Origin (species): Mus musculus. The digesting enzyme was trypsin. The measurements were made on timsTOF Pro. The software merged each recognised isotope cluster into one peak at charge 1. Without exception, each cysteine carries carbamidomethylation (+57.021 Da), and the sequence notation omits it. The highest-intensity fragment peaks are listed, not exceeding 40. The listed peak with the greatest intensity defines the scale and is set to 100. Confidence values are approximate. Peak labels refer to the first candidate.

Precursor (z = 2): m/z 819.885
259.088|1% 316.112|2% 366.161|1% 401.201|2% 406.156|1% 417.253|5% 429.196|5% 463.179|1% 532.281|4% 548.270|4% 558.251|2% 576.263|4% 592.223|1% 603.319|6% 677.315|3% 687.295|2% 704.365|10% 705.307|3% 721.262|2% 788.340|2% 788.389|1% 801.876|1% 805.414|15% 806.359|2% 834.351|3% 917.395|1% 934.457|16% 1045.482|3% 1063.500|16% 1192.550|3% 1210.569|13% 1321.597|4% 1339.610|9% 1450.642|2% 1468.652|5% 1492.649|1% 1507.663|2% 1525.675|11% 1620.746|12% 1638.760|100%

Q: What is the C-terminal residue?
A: K, that is, lysine.

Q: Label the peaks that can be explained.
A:
* 417.253 = y3 +NRK
* 532.281 = y4 +D
* 603.319 = y5 +A
* 704.365 = y6 +T
* 805.414 = y7 +T
* 934.457 = y8 +E
* 1063.500 = y9 +E
* 1210.569 = y10 +F
* 1339.610 = y11 +E
* 1468.652 = y12 +E
* 1525.675 = y13 +G
* 429.196 = b4
* 576.263 = b5 +F
* 705.307 = b6 +E
* 834.351 = b7 +E
* 1492.649 = b13
* 788.389 = y7-NH3
* 1045.482 = y9-H2O
* 1192.550 = y10-H2O
* 1321.597 = y11-H2O
* 1450.642 = y12-H2O
* 1507.663 = y13-H2O
* 558.251 = b5-H2O
* 687.295 = b6-H2O
* 917.395 = b8-H2O
* 401.201 = a4
* 548.270 = a5
* 677.315 = a6
* 806.359 = a7
* 1638.760 = prec
* 316.112 = int GEE
* 406.156 = int EEF
* 463.179 = int GEEF

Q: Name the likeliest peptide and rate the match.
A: LGEEFEETTADNRK
Probability: 0.99

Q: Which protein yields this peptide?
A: Fatty acid-binding protein 9 (Fabp9, O08716), residues 67 to 80; the same sequence is also encoded elsewhere (other genes: 1).

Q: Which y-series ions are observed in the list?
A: y3, y4, y5, y6, y7, y8, y9, y10, y11, y12 and y13.

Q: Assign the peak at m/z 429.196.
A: Ion b4 is the peak at m/z 429.196: the first 4 residues (LGEE), charge 1+.

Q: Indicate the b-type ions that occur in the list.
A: b4, b5, b6, b7 and b13.